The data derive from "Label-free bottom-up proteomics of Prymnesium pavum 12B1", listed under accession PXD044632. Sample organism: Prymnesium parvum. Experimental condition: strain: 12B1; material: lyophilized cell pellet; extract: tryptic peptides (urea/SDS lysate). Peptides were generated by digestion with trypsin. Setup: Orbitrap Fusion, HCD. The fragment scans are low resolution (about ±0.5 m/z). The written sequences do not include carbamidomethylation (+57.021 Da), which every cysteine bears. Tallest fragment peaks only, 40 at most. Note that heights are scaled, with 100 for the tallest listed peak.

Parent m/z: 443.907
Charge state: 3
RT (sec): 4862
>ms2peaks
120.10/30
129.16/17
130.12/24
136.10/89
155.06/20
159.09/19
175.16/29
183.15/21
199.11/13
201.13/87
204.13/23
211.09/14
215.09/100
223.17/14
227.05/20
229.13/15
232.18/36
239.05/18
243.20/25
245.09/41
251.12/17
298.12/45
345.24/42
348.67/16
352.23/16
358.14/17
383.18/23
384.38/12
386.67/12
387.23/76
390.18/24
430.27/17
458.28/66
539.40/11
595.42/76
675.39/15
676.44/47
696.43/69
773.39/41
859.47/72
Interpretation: LEDIYTHLIGR
Conf.: 99%
Also possible: none found
Modified residues: none | Formula: C60H96N16O18 | Bond coverage: 9 of 10 | Protein's organism: Prymnesium parvum | Order not fixed by the main ion series: L1-E2
Ions assigned: 215.09 (a2 or y2-NH3), 136.10 (immonium Y), 595.42 (y5), 859.47 (y7), 696.43 (y6), 458.28 (y4), 298.12 (y5^2), 345.24 (y3), 232.18 (y2), 175.16 (y1), 243.20 (b2), 358.14 (b3), 430.27 (y7^2), 348.67 (y6^2)